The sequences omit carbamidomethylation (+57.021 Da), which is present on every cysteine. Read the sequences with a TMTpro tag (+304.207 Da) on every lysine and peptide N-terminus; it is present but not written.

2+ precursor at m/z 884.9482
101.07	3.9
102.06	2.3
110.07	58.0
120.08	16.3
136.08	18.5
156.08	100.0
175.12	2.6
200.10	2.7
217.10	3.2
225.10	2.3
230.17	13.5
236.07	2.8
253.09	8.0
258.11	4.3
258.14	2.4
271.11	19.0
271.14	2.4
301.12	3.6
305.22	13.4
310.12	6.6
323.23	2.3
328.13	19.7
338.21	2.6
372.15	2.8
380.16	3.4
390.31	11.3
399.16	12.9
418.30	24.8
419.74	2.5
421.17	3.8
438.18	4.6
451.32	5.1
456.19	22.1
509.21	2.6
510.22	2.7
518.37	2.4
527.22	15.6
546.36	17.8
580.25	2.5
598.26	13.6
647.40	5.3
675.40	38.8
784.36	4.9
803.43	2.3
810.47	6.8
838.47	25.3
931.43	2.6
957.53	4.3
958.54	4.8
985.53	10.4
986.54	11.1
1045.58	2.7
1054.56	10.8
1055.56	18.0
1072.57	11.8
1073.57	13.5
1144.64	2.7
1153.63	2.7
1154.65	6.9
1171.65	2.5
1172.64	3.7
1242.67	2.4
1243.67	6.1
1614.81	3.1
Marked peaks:
156.08: y1 +H
271.11: y2 +D
328.13: y3 +G
399.16: y4 +A
456.19: y5 +G
527.22: y6 +A
598.26: y7 +A
784.36: y9 +SV
931.43: y10 +F
418.30: b1 +L
546.36: b2 +Q
675.40: b3 +E
838.47: b4 +Y
985.53: b5 +F
1072.57: b6 +S
1242.67: b8 +VA
253.09: y2-18
310.12: y3-18
438.18: y5-18
509.21: y6-18
580.25: y7-18
1054.56: b6-18
1153.63: b7-18
390.31: a1
518.37: a2
647.40: a3
810.47: a4
957.53: a5
200.10: int AAG
258.11: int QE
258.14: int SVA
271.14: int AAGA
301.12: int GAGD
101.07: imm. Q
102.06: imm. E
110.07: imm. H
120.08: imm. F
136.08: imm. Y
305.22: cleaved tag
958.54: a5 M+1
986.54: b5 M+1
1073.57: b6 M+1
Best hit: LQEYFSVAAGAGDH (99%)
PTMs: only the fixed ones; Chemical formula: C73[13C]7H118N18[15N]2O25; Mass error: +3.7 ppm; Matched intensity: 85%; Backbone bonds with an ion: 13 of 13; Neutral mass: 1767.882 Da; Order not fixed by the main ion series: none

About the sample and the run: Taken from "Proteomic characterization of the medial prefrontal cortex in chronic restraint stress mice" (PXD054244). The sample comes from Mus musculus. Sample conditions: material: medial prefrontal cortex. Enzyme used for proteolysis: trypsin. Data were collected on Orbitrap Fusion Lumos.